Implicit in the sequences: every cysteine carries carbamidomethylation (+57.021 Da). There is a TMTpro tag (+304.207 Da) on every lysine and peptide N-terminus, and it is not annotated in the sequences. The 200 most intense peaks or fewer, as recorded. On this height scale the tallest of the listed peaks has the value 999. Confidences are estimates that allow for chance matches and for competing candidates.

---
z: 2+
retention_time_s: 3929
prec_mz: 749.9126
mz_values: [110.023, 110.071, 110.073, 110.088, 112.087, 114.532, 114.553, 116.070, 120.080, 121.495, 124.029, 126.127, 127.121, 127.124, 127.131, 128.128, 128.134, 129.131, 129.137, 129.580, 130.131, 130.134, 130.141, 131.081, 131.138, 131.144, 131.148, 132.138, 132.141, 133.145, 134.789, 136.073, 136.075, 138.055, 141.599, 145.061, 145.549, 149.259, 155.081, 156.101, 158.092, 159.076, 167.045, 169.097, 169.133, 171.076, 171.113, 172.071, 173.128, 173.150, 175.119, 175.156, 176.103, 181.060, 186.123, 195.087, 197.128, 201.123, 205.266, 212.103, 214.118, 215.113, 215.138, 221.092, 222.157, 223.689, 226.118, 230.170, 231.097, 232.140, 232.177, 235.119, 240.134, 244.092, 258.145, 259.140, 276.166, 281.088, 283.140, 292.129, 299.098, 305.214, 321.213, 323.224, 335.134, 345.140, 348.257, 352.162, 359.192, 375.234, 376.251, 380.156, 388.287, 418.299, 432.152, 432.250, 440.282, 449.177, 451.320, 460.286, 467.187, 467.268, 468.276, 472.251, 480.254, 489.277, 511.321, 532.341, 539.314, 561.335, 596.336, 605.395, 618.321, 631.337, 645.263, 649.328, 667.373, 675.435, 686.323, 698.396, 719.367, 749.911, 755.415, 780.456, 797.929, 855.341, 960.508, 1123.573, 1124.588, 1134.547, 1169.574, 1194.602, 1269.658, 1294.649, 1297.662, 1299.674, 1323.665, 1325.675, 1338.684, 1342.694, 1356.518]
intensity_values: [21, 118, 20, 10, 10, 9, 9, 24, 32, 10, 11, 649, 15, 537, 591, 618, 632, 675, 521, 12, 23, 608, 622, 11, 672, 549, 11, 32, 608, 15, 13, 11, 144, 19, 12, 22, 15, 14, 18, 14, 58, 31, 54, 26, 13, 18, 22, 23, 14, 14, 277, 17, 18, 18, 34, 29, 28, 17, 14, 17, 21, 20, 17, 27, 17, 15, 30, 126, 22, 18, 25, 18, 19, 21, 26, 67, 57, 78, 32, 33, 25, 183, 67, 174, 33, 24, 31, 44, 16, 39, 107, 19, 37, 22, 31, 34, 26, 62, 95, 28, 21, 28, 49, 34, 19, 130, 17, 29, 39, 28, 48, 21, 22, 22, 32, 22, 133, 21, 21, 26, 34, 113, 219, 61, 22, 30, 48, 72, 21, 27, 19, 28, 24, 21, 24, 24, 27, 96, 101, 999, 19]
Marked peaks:
175.119,y1 +R
276.166,y2 +T
375.234,y3 +V
489.277,y4 +N
618.321,y5 +E
719.367,y6 +T
960.508,y9 +GAL
1123.573,y10 +Y
376.251,b1 +A
539.314,b2 +Y
596.336,b3 +G
667.373,b4 +A
780.456,b5 +L
158.092,y1-17
259.140,y2-17
472.251,y4-17
348.257,a1
511.321,a2
749.911,precursor(2+)
292.129,internal YGA
345.140,internal TEN
112.087,immonium R-17
136.075,immonium Y
305.214,intact tag
126.127,tag reporter
127.121,tag reporter
127.124,tag reporter
127.131,tag reporter
128.128,tag reporter
128.134,tag reporter
129.131,tag reporter
129.137,tag reporter
130.131,tag reporter
130.134,tag reporter
130.141,tag reporter
131.138,tag reporter
131.144,tag reporter
131.148,tag reporter
132.138,tag reporter
132.141,tag reporter
133.145,tag reporter
Proposed peptide: AYGALTENVTR
Estimated confidence: high
Modifications: only the fixed ones
Molecular formula: C59[13C]7H108N16[15N]2O21
Calculated mass: 1497.8112 Da
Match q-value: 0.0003
Species: Mus musculus
Residues the ladder does not order: none

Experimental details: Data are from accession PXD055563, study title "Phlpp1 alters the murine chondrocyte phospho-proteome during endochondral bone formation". Source species: Mus musculus. Conditions of this sample: material: chondrocytes; extract: total protein (unenriched); fraction: 02. Proteins were subjected to digestion with trypsin. Acquisition was done on Orbitrap Fusion Lumos.